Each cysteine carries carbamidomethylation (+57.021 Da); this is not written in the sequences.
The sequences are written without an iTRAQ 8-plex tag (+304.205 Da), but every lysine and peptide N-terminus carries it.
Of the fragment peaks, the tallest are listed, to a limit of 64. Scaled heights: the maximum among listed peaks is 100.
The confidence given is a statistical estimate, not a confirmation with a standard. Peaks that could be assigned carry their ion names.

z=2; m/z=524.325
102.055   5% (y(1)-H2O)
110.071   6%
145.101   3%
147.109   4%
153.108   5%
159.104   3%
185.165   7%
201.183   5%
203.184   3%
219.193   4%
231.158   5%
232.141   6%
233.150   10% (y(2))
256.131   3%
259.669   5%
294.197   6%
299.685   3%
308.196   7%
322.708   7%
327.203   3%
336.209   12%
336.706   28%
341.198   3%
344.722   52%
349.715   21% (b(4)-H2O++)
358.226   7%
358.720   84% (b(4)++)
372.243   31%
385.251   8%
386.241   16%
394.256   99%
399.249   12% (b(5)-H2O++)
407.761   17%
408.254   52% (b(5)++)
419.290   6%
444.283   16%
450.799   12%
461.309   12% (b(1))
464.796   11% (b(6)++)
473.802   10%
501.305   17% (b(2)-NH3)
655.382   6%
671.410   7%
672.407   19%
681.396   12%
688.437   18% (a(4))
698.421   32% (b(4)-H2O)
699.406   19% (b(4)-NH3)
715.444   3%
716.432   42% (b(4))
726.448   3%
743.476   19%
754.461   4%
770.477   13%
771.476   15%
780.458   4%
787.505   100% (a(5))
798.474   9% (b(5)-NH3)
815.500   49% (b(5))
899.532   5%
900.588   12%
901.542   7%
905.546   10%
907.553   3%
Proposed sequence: RGPTVIT, 0.80
Precursor neutral mass: 1046.635 Da

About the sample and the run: The biological material was derived from Capra hircus. Conditions of this sample: strain: Anhui white goat; material: ovary; itraq mix: prepubertal and pubertal ovaries. Proteins were proteolysed with trypsin. Instrument of acquisition: Q Exactive HF.